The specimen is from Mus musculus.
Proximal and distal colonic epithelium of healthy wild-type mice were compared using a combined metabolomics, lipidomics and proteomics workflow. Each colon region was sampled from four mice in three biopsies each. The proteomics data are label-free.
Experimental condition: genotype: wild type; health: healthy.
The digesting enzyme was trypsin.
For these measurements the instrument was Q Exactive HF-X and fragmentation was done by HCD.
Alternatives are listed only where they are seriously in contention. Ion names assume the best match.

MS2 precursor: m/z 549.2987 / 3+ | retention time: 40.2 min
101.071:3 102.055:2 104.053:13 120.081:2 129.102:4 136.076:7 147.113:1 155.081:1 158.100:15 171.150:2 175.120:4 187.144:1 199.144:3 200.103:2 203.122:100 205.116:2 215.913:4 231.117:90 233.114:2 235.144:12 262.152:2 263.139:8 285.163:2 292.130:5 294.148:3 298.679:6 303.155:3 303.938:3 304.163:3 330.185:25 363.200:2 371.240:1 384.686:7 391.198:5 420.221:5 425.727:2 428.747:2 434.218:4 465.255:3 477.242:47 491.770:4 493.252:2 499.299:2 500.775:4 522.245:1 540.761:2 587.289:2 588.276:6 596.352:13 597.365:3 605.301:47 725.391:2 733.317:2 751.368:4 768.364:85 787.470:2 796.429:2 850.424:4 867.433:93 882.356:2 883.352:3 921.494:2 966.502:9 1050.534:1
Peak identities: 101.07 (Imm-Q), 102.06 (Imm-E), 175.12 (y1), 298.68 (y6^2+), 363.20 (y7^2+), 371.24 (y3), 425.73 (b9^2+), 493.25 (b5-NH3), 499.30 (y5), 596.35 (y6), 725.39 (y7), 796.43 (y8), 921.49 (b10), 1050.53 (b11)
Best candidate: ARQPGSPGVAEPGAPVR
Confidence: 90%
PTMs: none | Elemental formula: C70H116N24O22 | Theoretical neutral mass: 1644.8696 Da | Precursor mass error: +2.8 ppm | Explained intensity: 6% | Cleavages seen: 6 of 16 | Neutral mass: 1644.874 Da
Further peaks fit a co-eluting peptide: MVVYQGGTSR (2+, m/z 549.27): 231.12 (b2), 262.15 (y2), 330.19 (b3), 420.22 (y4), 477.24 (y5), 605.30 (y6), 768.36 (y7), 867.43 (y8), 966.50 (y9)